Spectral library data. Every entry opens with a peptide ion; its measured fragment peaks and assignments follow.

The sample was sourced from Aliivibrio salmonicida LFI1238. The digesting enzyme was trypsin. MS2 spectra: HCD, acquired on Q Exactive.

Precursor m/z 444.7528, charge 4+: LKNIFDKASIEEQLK
```text
- 129.102[59] "y(1)-H2O"
- 130.086[16] "y(1)-NH3"
- 131.082[6]
- 136.076[16]
- 147.113[24] "y(1)"
- 149.045[10]
- 155.118[5]
- 160.079[8]
- 167.055[10]
- 171.113[4]
- 171.149[6]
- 173.128[7]
- 175.119[9]
- 185.165[10]
- 187.144[5]
- 188.074[6]
- 199.107[5]
- 199.180[23]
- 200.139[21]
- 201.123[6]
- 205.100[7]
- 215.139[6]
- 221.163[7]
- 225.043[5]
- 226.118[6]
- 227.102[5]
- 228.134[8]
- 233.095[11]
- 240.097[5]
- 241.081[7]
- 242.186[14] "b(2)"
- 244.165[8]
- 258.108[8]
- 260.197[20] "y(2)"
- 261.090[5]
- 272.186[9]
- 294.697[4]
- 341.018[15]
- 342.997[5]
- 356.229[8] "b(3)"
- 359.028[100]
- 369.140[7]
- 370.244[5] "y(3)-H2O"
- 371.228[10] "y(3)-NH3"
- 384.224[5]
- 429.088[10]
- 435.756[22]
- 469.312[5] "b(4)"
- 478.266[4]
- 487.289[4]
- 499.287[10] "y(4)-H2O"
- 517.298[15] "y(4)"
- 530.790[7]
- 535.345[7]
- 567.387[8]
- 599.866[4]
- 628.329[10] "y(5)-H2O"
- 644.409[5]
- 646.340[13] "y(5)"
- 660.407[4]
- 663.311[13]
- 773.452[4]
- 870.502[9]
- 871.506[10]
```
Confidence: 99%

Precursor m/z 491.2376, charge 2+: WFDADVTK
```text
- 69.070[3]
- 70.066[15]
- 72.081[36] "immonium V"
- 74.061[16] "immonium T"
- 84.045[14]
- 84.081[36] "immonium K-NH3"
- 86.097[89]
- 87.056[4]
- 88.040[4] "immonium D"
- 101.071[8]
- 101.108[4] "immonium K"
- 102.055[10]
- 110.071[13]
- 115.087[4]
- 120.081[40] "immonium F"
- 129.102[45] "y(1)-H2O"
- 130.065[28]
- 130.086[19] "y(1)-NH3"
- 132.081[26]
- 136.076[24]
- 143.118[7]
- 144.081[4]
- 145.097[6]
- 147.113[30] "y(1)"
- 157.133[3]
- 158.092[3]
- 159.078[3]
- 159.092[99] "immonium W"
- 160.076[7]
- 170.060[100]
- 173.092[3]
- 173.128[7]
- 175.119[8]
- 183.113[3]
- 185.165[3]
- 187.071[6]
- 187.086[5]
- 187.107[4]
- 187.144[6]
- 199.180[3]
- 200.139[3]
- 201.123[10]
- 230.150[8] "y(2)-H2O"
- 232.112[3]
- 234.127[17]
- 244.112[8]
- 248.160[30] "y(2)"
- 261.138[9]
- 263.102[4]
- 289.133[42]
- 302.098[15] "internal-DAD"
- 306.160[15] "a(2)"
- 317.128[10]
- 347.228[14] "y(3)"
- 401.166[4] "internal-DADV"
- 414.144[4]
- 432.155[3]
- 449.165[7] "internal-FDAD"
- 462.255[5] "y(4)"
- 482.723[6] "precursor-NH3++"
- 533.292[11] "y(5)"
- 618.217[4]
- 648.319[18] "y(6)"
- 795.388[11] "y(7)"
```
Confidence: 99%

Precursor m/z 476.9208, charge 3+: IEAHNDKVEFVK
```text
- 101.071[5]
- 102.055[14] "immonium E"
- 110.071[62] "immonium H"
- 120.081[38] "immonium F"
- 129.102[100] "y(1)-H2O"
- 130.086[60] "y(1)-NH3"
- 136.076[5]
- 141.102[5]
- 147.113[64] "y(1)"
- 149.045[5]
- 157.097[9]
- 157.133[21]
- 166.061[7]
- 167.055[6]
- 169.134[10]
- 173.092[6]
- 175.119[12]
- 181.108[13] "internal-AH-CO"
- 192.076[10]
- 195.088[9]
- 197.128[9] "y(3)++"
- 201.123[5] "internal-VE-CO"
- 205.100[6]
- 207.112[6]
- 209.103[44] "internal-AH"
- 215.139[63] "a(2)"
- 219.149[7]
- 225.043[10]
- 229.118[5] "internal-VE"
- 239.095[12]
- 243.134[29] "b(2)"
- 246.181[20] "y(2)"
- 249.123[6] "internal-EF-CO"
- 252.108[10] "internal-HN"
- 277.118[15] "internal-EF"
- 288.148[5]
- 295.103[6]
- 297.170[17]
- 299.061[12]
- 311.168[5]
- 320.135[7] "internal-EAH-H2O"
- 338.146[11] "internal-EAH"
- 369.120[8]
- 376.186[6] "internal-VEF"
- 393.249[16] "y(3)"
- 425.207[6]
- 438.173[5] "internal-AHND"
- 443.748[11]
- 444.249[17]
- 504.282[6] "y(4)-H2O"
- 506.763[5]
- 522.291[11] "y(4)"
- 558.295[31] "y(9)++"
- 566.270[5]
- 567.215[5]
- 576.289[6]
- 593.814[29] "y(10)++"
- 621.362[9] "y(5)"
- 640.817[5]
- 649.331[19] "y(11)-H2O++"
- 658.334[22] "y(11)++"
- 676.377[5]
- 864.480[7] "y(7)"
- 978.522[14] "y(8)"
```
Confidence: 99%

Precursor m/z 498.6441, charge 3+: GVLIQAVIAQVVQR
```text
- 104.053[7]
- 110.071[5]
- 112.087[5] "immonium R-NH3"
- 116.071[10]
- 120.081[54]
- 129.102[100] "a(2)"
- 130.086[5]
- 131.118[6]
- 136.076[30]
- 143.118[10] "internal-AV-CO"
- 147.113[9]
- 157.097[35] "b(2)"
- 157.133[11] "internal-IA-CO"
- 158.092[9] "y(1)-NH3"
- 171.113[8] "internal-AV"
- 172.108[6] "internal-QA-CO"
- 173.128[5]
- 175.119[56] "y(1)"
- 182.092[7]
- 183.076[6]
- 183.113[7]
- 183.149[6]
- 185.128[12] "internal-IA"
- 185.165[9] "internal-VL-CO"
- 199.180[22] "internal-LI-CO"
- 200.103[32] "internal-QA"
- 200.139[5] "internal-QV-CO"
- 213.159[5] "internal-VL"
- 225.160[9]
- 227.175[10] "internal-LI"
- 228.134[12] "internal-QV"
- 235.108[5]
- 242.150[16] "internal-IQ"
- 270.181[31] "b(3)"
- 284.197[7] "internal-AVI"
- 286.151[11] "y(2)-NH3"
- 299.171[20] "internal-QAV"
- 303.177[18] "y(2)"
- 306.185[8]
- 313.187[17] "internal-IQA"
- 341.218[6]
- 355.234[14] "internal-LIQ"
- 383.265[6] "b(4)"
- 385.220[5] "y(3)-NH3"
- 395.228[7]
- 402.245[51] "y(3)"
- 412.255[11] "internal-IQAV"
- 426.270[10] "internal-LIQA"
- 432.256[19]
- 496.251[16]
- 501.314[48] "y(4)"
- 525.339[9]
- 545.340[6]
- 547.327[6]
- 582.361[11] "b(6)"
- 609.335[12]
- 612.346[11] "y(5)-NH3"
- 629.372[39] "y(5)"
- 681.428[8] "b(7)"
- 683.383[6] "y(6)-NH3"
- 700.409[51] "y(6)"
- 813.493[36] "y(7)"
- 912.564[12] "y(8)"
- 983.598[12] "y(9)"
```
Confidence: 99%

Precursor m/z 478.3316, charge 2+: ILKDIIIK
```text
- 69.070[3]
- 70.066[4]
- 72.081[13]
- 74.061[1]
- 84.045[2]
- 84.081[21] "immonium K-NH3"
- 86.097[100] "immonium L/I"
- 92.174[1]
- 101.071[1]
- 101.108[1] "immonium K"
- 102.055[2]
- 110.071[22]
- 120.081[12]
- 129.102[37] "y(1)-H2O"
- 130.086[12] "y(1)-NH3"
- 136.076[2]
- 138.066[1]
- 147.113[20] "y(1)"
- 175.119[5]
- 177.102[8]
- 185.165[1]
- 197.128[1]
- 197.164[2]
- 199.180[26] "a(2)"
- 201.123[2] "internal-DI-CO"
- 226.118[1]
- 227.175[6] "b(2)"
- 229.118[2] "internal-DI"
- 242.186[3] "y(2)-H2O"
- 244.129[3] "internal-KD"
- 246.181[2]
- 257.139[3]
- 260.196[5] "y(2)"
- 285.134[4]
- 314.171[1]
- 342.202[3] "internal-DII"
- 356.733[2] "y(6)-NH3++"
- 357.213[3] "internal-LKD"
- 365.247[4] "y(6)++"
- 373.281[2] "y(3)"
- 421.789[4] "y(7)++"
- 442.301[1] "a(4)"
- 461.240[1]
- 470.297[5] "b(4)"
- 486.365[2] "y(4)"
- 555.386[2] "a(5)"
- 583.381[4] "b(5)"
- 598.299[2]
- 601.392[4] "y(5)"
- 696.464[2] "b(6)"
- 729.486[6] "y(6)"
- 842.566[2] "y(7)"
```
Confidence: 99%